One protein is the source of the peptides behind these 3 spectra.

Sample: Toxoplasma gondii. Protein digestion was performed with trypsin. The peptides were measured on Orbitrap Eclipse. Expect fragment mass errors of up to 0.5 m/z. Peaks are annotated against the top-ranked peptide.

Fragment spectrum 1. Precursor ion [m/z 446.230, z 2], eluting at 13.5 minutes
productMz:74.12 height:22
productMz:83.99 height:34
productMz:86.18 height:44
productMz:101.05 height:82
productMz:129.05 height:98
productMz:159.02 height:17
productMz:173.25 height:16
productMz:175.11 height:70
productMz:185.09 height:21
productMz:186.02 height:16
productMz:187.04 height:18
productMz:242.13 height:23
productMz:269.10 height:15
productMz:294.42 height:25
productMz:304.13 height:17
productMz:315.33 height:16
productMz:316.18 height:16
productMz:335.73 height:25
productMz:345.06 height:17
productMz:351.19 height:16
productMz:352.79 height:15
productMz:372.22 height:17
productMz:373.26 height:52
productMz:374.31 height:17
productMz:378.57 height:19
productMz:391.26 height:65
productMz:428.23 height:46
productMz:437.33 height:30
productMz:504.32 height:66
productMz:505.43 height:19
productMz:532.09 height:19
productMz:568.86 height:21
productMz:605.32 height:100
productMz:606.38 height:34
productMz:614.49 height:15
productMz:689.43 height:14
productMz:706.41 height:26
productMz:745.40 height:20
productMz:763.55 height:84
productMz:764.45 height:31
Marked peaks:
y_1 175.11
y_2 304.13
y_3 391.26
y_4 504.32
y_5 605.32
y_6 706.41
y_7 763.55
b_2 129.05
y_7-18 745.40
b_4-18 269.10
a_2 101.05
y_3-18 or y_7-18^2 373.26
precursor-18^2 437.33
Imm-L/I 86.18
y_4 13C 505.43
y_5 13C 606.38
y_7 13C 764.45
Best candidate: GAGTTLSER [confident, 99%]

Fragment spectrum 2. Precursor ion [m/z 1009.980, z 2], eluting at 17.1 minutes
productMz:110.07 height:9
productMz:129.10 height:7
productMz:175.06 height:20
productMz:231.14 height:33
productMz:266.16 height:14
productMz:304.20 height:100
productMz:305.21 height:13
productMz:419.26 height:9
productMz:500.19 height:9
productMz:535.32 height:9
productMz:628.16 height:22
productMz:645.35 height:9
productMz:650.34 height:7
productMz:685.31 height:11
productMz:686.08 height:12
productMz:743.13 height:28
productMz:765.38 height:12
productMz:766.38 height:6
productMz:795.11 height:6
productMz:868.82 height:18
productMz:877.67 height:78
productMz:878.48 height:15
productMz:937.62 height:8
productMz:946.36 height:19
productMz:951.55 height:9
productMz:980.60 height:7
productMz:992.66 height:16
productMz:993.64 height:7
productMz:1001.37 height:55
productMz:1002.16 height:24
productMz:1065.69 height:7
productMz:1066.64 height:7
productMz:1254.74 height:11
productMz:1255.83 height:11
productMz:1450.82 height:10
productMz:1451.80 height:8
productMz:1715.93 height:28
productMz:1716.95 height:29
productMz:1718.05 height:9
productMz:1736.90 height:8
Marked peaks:
y_1 175.06
y_2 304.20
y_3 419.26
y_5 645.35
y_11 1254.74
y_11^2 628.16
y_12^2 685.31
y_13^2 743.13
y_16^2 877.67
y_17^2 946.36
b_2 266.16
b_5 535.32
b_6 650.34
b_7 765.38
b_16 1715.93
y_9-17 1065.69
y_16-17 1736.90
precursor-18^2 1001.37
Imm-H 110.07
b_7 13C 766.38
b_16 13C 1716.95
Best candidate: KHPGDDDTAPARLPEDER [confident, 99%]

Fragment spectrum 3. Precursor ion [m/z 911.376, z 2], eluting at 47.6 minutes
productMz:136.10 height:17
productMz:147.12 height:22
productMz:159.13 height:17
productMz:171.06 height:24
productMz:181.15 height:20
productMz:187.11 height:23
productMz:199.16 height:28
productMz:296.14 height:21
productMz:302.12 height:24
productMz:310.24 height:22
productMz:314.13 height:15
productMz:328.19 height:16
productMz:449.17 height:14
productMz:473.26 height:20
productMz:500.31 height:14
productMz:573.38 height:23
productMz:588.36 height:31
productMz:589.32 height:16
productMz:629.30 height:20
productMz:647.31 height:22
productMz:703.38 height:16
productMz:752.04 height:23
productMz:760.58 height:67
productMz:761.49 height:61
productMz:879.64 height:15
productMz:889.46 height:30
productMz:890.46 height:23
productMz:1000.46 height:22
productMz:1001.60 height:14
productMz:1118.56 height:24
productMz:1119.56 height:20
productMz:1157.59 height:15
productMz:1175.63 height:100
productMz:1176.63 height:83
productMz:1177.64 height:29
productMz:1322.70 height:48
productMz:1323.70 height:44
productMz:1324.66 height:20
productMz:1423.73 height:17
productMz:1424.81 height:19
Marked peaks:
y_1 147.12
y_2 310.24
y_3 473.26
y_4 588.36
y_5 703.38
y_6 760.58
y_7 889.46
y_9 1118.56
y_10 1175.63
y_11 1322.70
y_12 1423.73
b_2 187.11
b_3 302.12
b_5 500.31
b_6 647.31
b_11 1119.56
y_8-17 1000.46
y_10-18 1157.59
y_13-18^2 752.04
b_6-18 629.30
a_2 159.13
Imm-Y 136.10
y_4 13C 589.32
y_8-17 13C 1001.60
y_10 13C 1176.63
y_11 13C 1323.70
y_12 13C 1424.81
Best candidate: GEDPTFGTQEGDDYYK [confident, 99%]

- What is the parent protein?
  Uncharacterized protein (TGME49_253600, S8FDP2).

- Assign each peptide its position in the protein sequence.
  GAGTTLSER (550-558), KHPGDDDTAPARLPEDER (649-666), GEDPTFGTQEGDDYYK (684-699).

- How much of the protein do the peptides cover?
  Together they cover 43 out of 924 residues (5%).